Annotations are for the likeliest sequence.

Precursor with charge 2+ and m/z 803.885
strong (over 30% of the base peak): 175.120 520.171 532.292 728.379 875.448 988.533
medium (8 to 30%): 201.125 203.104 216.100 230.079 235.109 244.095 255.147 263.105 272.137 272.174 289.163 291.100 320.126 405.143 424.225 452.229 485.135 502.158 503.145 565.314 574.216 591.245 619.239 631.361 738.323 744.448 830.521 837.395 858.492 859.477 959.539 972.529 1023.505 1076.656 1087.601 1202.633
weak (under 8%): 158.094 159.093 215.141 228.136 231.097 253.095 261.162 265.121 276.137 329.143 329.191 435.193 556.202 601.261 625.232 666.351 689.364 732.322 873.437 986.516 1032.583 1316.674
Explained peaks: 175.120 [y1] | 289.163 [y2] | 452.229 [y3] | 565.314 [y4] | 728.379 [y5] | 875.448 [y6] | 988.533 [y7] | 619.239 [b5] | 732.322 [b6] | 158.094 [y1-NH3] | 272.137 [y2-NH3] | 591.245 [a5] | 424.225 [int LFY]
Candidate: YDKDN[-17.0265]LFYIYNR, probability 55%; else something unlisted, probability 45%
Precursor neutral mass: 1605.755 Da

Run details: organism=Bombyx mori. Sample conditions: material: whole animal; time: egg, freshly laid (white); stage: egg. The proteins were cleaved with trypsin. Instrument used: Orbitrap Exploris 480. Fragmentation used: HCD.